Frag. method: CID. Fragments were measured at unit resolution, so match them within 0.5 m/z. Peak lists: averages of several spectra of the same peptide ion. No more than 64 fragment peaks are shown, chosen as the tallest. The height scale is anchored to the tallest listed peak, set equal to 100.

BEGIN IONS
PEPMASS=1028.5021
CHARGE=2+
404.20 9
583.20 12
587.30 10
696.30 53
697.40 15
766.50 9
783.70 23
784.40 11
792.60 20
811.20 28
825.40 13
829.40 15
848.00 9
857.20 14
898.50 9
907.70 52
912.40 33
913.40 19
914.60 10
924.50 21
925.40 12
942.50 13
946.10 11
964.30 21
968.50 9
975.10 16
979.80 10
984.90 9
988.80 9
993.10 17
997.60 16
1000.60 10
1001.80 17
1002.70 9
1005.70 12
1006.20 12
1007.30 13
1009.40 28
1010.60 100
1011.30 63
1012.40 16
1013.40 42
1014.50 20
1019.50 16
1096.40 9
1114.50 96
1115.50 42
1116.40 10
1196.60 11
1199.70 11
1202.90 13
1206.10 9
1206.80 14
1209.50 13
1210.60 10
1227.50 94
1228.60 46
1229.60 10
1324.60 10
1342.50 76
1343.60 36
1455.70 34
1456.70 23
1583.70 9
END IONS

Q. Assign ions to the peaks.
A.
y3 404.20
y5 696.30
y6 825.40
y7 912.40
y8 1013.40
y9 1114.50
y10 1227.50
y11 1342.50
y12 1455.70
y13 1583.70
y13^2 792.60
y15^2 907.70
b7 829.40
b8 942.50
y11-H2O 1324.60
b5-H2O 583.20
b8-H2O 924.50
parent-H2O^2 1019.50
y5+i 697.40
y7+i 913.40
y8+i 1014.50
y9+i 1115.50
y10+i 1228.60
y11+i 1343.60
y12+i 1456.70

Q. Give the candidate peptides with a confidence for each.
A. EITEQLDITTSEYEKEK (confidence 99%)